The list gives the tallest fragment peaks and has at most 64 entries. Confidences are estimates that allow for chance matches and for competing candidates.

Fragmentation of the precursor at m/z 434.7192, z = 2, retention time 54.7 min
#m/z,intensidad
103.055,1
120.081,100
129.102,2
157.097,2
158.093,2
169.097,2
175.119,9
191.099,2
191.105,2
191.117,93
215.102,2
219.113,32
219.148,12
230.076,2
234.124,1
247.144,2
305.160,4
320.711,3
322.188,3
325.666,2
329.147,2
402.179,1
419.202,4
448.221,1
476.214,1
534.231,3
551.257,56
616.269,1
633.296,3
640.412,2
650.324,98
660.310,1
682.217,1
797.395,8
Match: AFVDNFR
Conf.: very strong
Other contenders: none
PTMs: none; Mass error: -0.1 ppm; Intensity explained: 96%; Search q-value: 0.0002; From protein: NADPH-protochlorophyllide oxidoreductase (AXG93_3825s1070, A0A176W842); Taxon: Marchantia polymorpha; Neutral mass: 867.424 Da; Order taken from the database: D4-N5
Peak annotations:
  120.08 imm. F
  650.32 y5
  191.12 a2
  551.26 y4
  219.11 b2
  219.15 FV-28 internal
  175.12 y1
  797.40 y6
  419.20 y3-17
  305.16 y2-17
  633.30 y5-17
  534.23 y4-17
  322.19 y2
  247.14 FV internal
  215.10 VD internal
  329.15 VDN internal
  158.09 y1-17
  325.67 y5^2
  230.08 DN internal
  476.21 FVDN internal

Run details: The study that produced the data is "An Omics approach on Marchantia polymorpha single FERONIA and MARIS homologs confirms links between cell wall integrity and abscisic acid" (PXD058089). Derived from Marchantia polymorpha. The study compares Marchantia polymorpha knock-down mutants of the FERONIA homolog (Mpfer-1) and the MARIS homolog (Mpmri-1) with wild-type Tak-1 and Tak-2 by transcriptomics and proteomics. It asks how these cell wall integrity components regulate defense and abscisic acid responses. The sample: run type: fraction series; material: thallus with rhizoids; pooled conditions: Tak-1, Tak-2, Mpfer-1, Mpmri-1; extract: strong cation exchange fractionation; fraction: SCX fraction 8. Proteins were proteolysed with trypsin. The instrument was Q Exactive Plus, and the fragmentation method was HCD.